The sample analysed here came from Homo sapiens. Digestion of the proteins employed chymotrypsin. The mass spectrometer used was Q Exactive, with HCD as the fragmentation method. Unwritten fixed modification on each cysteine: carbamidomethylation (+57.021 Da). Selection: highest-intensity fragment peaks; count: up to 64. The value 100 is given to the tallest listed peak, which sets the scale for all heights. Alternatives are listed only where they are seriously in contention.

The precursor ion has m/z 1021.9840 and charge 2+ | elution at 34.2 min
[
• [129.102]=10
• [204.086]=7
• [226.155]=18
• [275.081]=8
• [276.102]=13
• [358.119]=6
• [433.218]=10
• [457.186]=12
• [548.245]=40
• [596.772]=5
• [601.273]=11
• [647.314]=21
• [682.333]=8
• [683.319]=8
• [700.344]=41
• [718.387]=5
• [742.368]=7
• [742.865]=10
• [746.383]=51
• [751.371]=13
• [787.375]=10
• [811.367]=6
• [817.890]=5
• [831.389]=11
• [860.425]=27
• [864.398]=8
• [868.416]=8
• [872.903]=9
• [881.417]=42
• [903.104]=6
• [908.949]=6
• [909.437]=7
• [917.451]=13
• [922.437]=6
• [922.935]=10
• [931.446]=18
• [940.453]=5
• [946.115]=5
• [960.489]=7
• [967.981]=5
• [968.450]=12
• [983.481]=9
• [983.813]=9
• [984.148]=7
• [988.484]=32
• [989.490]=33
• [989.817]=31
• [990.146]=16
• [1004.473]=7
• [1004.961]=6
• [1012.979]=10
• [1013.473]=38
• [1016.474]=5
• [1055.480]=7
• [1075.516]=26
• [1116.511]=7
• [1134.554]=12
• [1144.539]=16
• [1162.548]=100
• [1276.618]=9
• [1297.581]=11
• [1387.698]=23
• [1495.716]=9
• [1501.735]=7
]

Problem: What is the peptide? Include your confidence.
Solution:
- RFEDVVNQSSPKNCTVY (confidence 99%)

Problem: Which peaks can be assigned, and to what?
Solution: 1162.548 is b10 | 746.383 is b6 | 881.417 is y7 | 700.344 is int. PKNCTV | 548.245 is b4 | 1013.473 is prec-NH3++ | 989.490 is b8 M+1 | 988.484 is b8 | 860.425 is b7 | 1075.516 is b9 | 1387.698 is b12 | 647.314 is b5 | 226.155 is int. PK | 931.446 is b16++ | 1144.539 is b10-H2O | 751.371 is b13++ | 968.450 is y8 | 1134.554 is a10 | 831.389 is b14++ | 1297.581 is y11 | 601.273 is int. PKNCT | 922.935 is b16-NH3++ | 742.865 is b13-NH3++ | 433.218 is b3 | 1012.979 is prec-H2O++ | 1495.716 is y13 | 872.903 is b15-H2O++ | 275.081 is int. NC | 864.398 is y7-NH3 | 1055.480 is y9 | 1501.735 is b13 | 742.368 is b13-H2O++ | 960.489 is a8 | 922.437 is b16-H2O++ | 718.387 is a6